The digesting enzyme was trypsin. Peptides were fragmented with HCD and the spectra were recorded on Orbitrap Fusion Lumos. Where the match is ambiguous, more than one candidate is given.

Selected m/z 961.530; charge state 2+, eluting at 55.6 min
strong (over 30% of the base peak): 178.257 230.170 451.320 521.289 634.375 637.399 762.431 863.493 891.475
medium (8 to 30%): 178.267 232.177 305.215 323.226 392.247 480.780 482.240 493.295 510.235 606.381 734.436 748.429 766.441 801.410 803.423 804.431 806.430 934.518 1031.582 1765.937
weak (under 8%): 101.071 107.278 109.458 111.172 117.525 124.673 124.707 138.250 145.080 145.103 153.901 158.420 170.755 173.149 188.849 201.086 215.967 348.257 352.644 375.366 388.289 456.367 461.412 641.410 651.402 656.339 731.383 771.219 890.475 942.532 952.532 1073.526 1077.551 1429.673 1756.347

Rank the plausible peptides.
[+304.2071]-SQ[+0.9840]LQEAPPEWK[+304.2071]
Estimated probability: 0.99
Not ruled out: none found

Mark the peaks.
- Q immonium, 101.071
- internal EA, 201.086
- intact tag, 305.215
- b1, 392.247
- y1, 451.320
- y5^2, 480.780
- a2, 493.295
- internal PPEW, 510.235
- b2, 521.289
- a3, 606.381
- b3, 634.375
- y2, 637.399
- a4, 734.436
- y3-H2O, 748.429
- b4, 762.431
- y3, 766.441
- y4, 863.493
- b5, 891.475
- y5-H2O, 942.532
- parent-H2O^2, 952.532
- y6, 1031.582